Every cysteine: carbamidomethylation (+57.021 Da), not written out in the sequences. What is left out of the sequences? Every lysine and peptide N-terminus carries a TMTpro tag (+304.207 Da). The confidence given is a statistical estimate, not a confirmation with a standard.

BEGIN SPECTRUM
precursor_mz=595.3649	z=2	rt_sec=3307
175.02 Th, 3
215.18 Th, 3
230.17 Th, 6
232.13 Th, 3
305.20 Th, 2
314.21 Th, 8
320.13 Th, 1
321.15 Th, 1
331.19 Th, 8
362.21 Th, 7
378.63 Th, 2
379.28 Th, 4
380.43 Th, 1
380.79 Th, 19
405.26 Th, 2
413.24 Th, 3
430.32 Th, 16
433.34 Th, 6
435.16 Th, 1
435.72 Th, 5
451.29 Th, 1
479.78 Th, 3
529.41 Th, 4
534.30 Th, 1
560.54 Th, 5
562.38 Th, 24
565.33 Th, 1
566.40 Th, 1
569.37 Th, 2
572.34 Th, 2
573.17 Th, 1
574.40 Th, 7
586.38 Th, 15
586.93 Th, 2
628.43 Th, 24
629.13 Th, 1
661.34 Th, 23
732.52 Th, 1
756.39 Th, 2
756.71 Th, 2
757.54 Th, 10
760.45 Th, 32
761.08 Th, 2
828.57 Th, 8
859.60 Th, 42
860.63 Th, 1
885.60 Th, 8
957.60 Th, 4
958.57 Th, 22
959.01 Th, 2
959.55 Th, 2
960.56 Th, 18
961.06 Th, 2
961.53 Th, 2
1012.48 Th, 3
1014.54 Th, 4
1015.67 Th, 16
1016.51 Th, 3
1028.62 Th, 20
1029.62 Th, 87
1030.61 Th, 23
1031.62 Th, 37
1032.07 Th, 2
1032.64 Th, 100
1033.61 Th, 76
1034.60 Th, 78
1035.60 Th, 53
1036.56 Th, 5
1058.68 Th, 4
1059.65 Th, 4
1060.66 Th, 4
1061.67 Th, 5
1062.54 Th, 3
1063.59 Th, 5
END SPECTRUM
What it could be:
1. GAEVVVVGR	99%
Bond coverage: 8 of 8
Source protein: Bifunctional protein FolD (folD, A0A291QER5)
Measured neutral mass: 1188.715 Da
Order not shown by the fragments: none
Peak labels:
| m/z | ion |
|---|---|
| 175.02 | y1 |
| 232.13 | y2 |
| 331.19 | y3 |
| 430.32 | y4 |
| 529.41 | y5 |
| 628.43 | y6 |
| 757.54 | y7 |
| 379.28 | y7++ |
| 828.57 | y8 |
| 362.21 | b1 |
| 433.34 | b2 |
| 562.38 | b3 |
| 661.34 | b4 |
| 760.45 | b5 |
| 859.60 | b6 |
| 958.57 | b7 |
| 1015.67 | b8 |
| 215.18 | y2-NH3 |
| 314.21 | y3-NH3 |
| 413.24 | y4-NH3 |
| 586.38 | parent-H2O++ |
| 860.63 | b6 M+1 |
| 1016.51 | b8 M+1 |

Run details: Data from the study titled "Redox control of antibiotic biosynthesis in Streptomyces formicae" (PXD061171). Material from Streptomyces formicae was analysed. Enzyme: trypsin. Precursors were fragmented using CID; instrument: Orbitrap Eclipse. Fragment tolerance: 0.5 m/z.